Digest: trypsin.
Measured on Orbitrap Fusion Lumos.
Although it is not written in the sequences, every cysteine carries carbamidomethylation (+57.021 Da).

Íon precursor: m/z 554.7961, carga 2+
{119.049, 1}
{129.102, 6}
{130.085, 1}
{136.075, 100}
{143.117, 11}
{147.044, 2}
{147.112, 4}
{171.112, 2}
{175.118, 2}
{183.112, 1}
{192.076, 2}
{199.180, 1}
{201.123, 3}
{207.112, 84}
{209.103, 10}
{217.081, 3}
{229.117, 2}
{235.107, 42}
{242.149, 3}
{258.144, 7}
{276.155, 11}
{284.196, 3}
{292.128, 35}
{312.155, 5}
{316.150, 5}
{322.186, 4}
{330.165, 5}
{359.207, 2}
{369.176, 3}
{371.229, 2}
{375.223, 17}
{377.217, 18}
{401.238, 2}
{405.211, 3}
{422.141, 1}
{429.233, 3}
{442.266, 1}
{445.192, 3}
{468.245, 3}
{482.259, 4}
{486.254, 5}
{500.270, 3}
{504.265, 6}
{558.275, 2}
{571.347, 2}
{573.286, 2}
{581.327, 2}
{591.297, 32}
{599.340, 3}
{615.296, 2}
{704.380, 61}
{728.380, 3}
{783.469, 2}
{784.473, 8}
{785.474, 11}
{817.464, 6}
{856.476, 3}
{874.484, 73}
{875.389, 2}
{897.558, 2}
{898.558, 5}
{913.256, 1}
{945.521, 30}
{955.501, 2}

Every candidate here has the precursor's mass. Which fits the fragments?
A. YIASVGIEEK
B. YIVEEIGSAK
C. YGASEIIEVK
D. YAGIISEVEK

D, that is, YAGIISEVEK.

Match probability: 99%
Matched peaks:
- 136.075: Y immonium
- 207.112: a2
- 874.484: y8
- 704.380: y6
- 235.107: b2
- 292.128: b3
- 591.297: y5
- 945.521: y9
- 377.217: a4
- 375.223: y3
- 143.117: internal GI-CO
- 276.155: y2
- 258.144: y2-H2O
- 817.464: y7
- 504.265: y4
- 129.102: y1-H2O
- 330.165: internal ISE
- 316.150: internal SEV
- 486.254: y4-H2O
- 312.155: internal ISE-H2O
- 147.112: y1
- 429.233: y8-NH3++
- 217.081: internal SE
- 405.211: b4
- 445.192: internal SEVE
- 284.196: internal GII
- 242.149: internal AGI
- 201.123: internal IS
- 856.476: y8-H2O
- 229.117: internal EV
- 171.112: internal GI
- 573.286: y5-H2O
- 371.229: internal GIIS
- 183.112: internal IS-H2O
- 130.085: y1-NH3